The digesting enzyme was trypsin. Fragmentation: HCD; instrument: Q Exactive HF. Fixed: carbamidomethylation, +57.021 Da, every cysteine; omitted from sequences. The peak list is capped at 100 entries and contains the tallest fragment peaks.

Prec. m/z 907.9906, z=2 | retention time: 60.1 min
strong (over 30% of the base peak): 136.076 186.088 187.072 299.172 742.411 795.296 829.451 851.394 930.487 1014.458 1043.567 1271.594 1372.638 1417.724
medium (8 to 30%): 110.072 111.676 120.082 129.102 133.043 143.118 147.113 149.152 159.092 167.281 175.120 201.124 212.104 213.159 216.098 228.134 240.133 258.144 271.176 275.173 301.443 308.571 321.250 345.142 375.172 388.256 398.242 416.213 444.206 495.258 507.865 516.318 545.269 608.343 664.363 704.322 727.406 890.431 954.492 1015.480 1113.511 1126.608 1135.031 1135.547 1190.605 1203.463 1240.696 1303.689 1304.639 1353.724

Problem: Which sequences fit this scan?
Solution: {"ANIVNLM(ox)LTSPEQIQK": 0.99}

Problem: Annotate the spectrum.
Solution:
mz,ion
147.113,y1+
275.173,y2+
388.256,y3+
516.318,y4+
742.411,y6+
829.451,y7+
930.487,y8+
1043.567,y9+
1190.605,y10+
1303.689,y11+
1417.724,y12+
186.088,b2+
299.172,b3+
398.242,b4+
129.102,y1-H2O+
258.144,y2-NH3+
1126.608,y10-CH4SO+
495.258,b5-NH3+
608.343,b6-NH3+
271.176,a3+
213.159,int IV
228.134,int NI
375.172,int NLM(ox)
Probable co-eluting peptide: GTGEVTGTVYFNQEGEK, charge 2, m/z 908.42; its peaks: b3+ 216.098, b4+ 345.142, y6+ 704.322, y7+ 851.394, y8+ 1014.458, y11+ 1271.594, y12+ 1372.638